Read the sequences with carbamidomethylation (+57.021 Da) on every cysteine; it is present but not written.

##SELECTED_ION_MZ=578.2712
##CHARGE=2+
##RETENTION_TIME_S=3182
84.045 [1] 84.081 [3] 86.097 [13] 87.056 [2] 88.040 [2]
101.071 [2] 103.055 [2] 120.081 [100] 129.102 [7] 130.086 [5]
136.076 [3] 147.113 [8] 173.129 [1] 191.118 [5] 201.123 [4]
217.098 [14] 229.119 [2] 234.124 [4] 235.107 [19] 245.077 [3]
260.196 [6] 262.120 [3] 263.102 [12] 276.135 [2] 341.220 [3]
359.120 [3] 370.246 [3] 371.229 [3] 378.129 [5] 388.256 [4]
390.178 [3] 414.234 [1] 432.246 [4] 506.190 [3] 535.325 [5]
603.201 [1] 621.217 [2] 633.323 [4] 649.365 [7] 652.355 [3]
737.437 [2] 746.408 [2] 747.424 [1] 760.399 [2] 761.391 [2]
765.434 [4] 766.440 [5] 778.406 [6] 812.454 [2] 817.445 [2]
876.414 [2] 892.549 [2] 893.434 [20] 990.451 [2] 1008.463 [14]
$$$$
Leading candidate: FDDENFQLK
Certainty: confident
Elemental formula: C52H74N12O18; Precursor mass error: +3.0 ppm; Share of listed intensity explained: 80%; Backbone bonds with an ion: 8 of 8; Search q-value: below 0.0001
Identified fragments: 84.045 E-H2O immonium, 84.081 K-NH3 immonium, 86.097 L/I immonium, 87.056 N immonium, 88.040 D immonium, 101.071 Q immonium, 120.081 F immonium, 129.102 y1-H2O, 130.086 y1-NH3, 147.113 y1, 234.124 internal NF-CO, 235.107 a2, 245.077 internal DE, 260.196 y2, 262.120 internal NF, 263.102 b2, 276.135 internal FQ, 359.120 internal DEN, 370.246 y3-H2O, 371.229 y3-NH3, 378.129 b3, 388.256 y3, 390.178 internal NFQ, 506.190 internal DENF, 535.325 y4, 603.201 b5-H2O, 621.217 b5, 649.365 y5, 760.399 y6-H2O, 778.406 y6, 876.414 y7-NH3, 893.434 y7, 990.451 y8-H2O, 1008.463 y8

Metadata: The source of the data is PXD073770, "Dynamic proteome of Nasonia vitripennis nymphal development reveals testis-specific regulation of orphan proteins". This one is from Nasonia vitripennis. Digestion of the proteins employed trypsin. The mass spectrometer was Q Exactive HF.